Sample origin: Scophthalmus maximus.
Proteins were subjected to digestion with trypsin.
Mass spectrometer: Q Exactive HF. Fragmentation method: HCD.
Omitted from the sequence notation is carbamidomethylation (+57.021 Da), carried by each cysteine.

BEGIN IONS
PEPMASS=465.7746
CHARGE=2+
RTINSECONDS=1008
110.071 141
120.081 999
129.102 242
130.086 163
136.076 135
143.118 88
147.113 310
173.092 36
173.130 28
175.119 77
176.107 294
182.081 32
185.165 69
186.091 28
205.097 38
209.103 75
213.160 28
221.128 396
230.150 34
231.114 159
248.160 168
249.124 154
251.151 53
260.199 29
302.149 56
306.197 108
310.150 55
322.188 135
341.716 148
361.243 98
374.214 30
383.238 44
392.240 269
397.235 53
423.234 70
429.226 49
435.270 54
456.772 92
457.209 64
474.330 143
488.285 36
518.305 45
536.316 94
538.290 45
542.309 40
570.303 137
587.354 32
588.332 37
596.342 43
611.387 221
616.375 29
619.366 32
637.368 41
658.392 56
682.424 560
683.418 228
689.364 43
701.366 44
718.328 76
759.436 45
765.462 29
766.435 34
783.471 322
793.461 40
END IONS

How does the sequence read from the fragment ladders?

The precursor at m/z 465.7746 with charge 2+ has a neutral mass of 929.535 Da.

From the C-terminus, the y series, with water plus one proton (19.018) as its origin:
y1 147.113: +128.095 = K
y2 248.160: +101.047 = T
y3 361.243: +113.083 = L/I
y4 474.330: +113.087 = L/I
y5 611.387: +137.057 = H
y6 682.424: +71.037 = A
y7 783.471: +101.047 = T
Last y -> MH+ (whole peptide): 147.07 = F

The b ladder begins at 1.007 (a proton) and is read from the N-terminus:
b2 249.124: +248.117 = a gap consistent with F + T
b(n) 570.303: +321.179 = a gap, not read here
The gap from the last b ion to the whole peptide (MH+, less water) is 342.23, which corresponds to a gap, not read here

The peptide that matches is FTAHLLTK, with a calculated mass of 929.533 Da. Note that the steps do not separate L from I.

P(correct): 0.99
Peak labels:
110.071,imm(H)
120.081,imm(F)
129.102,y1-H2O
130.086,y1-NH3
147.113,y1
173.092,int TA
209.103,int AH
221.128,a2
230.150,y2-H2O
231.114,b2-H2O
248.160,y2
249.124,b2
251.151,int HL
302.149,b3-H2O
306.197,y5++
310.150,int TAH
322.188,int AHL
341.716,y6++
361.243,y3
383.238,y7-H2O++
392.240,y7++
423.234,int TAHL
435.270,int AHLL
456.772,precursor-H2O++
474.330,y4
542.309,a5
570.303,b5
611.387,y5
682.424,y6
765.462,y7-H2O
783.471,y7